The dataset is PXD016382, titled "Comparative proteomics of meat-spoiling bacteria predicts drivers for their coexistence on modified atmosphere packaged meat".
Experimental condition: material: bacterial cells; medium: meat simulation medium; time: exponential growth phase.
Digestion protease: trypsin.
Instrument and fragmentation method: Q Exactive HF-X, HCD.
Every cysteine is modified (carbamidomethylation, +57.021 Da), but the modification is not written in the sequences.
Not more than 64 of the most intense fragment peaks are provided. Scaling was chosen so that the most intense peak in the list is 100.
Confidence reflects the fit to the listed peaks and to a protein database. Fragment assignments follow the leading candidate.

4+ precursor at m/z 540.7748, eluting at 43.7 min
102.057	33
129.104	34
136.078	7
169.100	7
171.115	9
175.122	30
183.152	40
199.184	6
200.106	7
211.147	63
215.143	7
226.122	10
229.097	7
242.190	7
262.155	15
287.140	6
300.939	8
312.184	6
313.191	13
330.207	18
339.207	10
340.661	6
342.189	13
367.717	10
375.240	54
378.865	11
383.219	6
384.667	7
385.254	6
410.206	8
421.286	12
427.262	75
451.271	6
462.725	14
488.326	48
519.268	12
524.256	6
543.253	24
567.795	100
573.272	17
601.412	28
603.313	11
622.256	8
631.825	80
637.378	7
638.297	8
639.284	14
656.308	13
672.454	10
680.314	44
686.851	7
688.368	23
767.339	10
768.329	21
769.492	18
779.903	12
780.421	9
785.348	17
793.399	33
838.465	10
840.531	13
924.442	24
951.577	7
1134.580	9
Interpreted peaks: 175.122 y1, 312.184 y2, 383.219 y3, 543.253 y4, 680.314 y5, 340.661 y5^2, 793.399 y6, 924.442 y7, 462.725 y7^2, 519.268 y8^2, 1134.580 y9, 567.795 y9^2, 378.865 y9^3, 603.313 y10^2, 631.825 y11^2, 688.368 y12^2, 200.106 b2, 313.191 b3, 656.308 b6, 785.348 b7, 410.206 b4-H2O, 524.256 b5-H2O, 638.297 b6-H2O, 639.284 b6-NH3, 767.339 b7-H2O, 768.329 b7-NH3, 169.100 int(AP), 171.115 int(IG), 183.152 int(PL-CO), 211.147 int(PL), 226.122 int(GAP), 229.097 int(NN), 339.207 int(IGAP), 342.189 int(PLM), 102.057 Imm-E
Candidate peptides:
* QAIDNNEIGAPLMLHCAHR	99%
Modifications: only the fixed ones; Chemical formula: C90H146N30O28S2; Precursor mass error: +15.6 ppm; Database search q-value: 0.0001; From protein: Inositol 2-dehydrogenase/D-chiro-inositol 3-dehydrogenase (iolG, A0A2X0QQ73); Species: Brochothrix thermosphacta; Neutral mass: 2159.070 Da; Residues whose order the peaks leave open: Q1-A2, D4-N6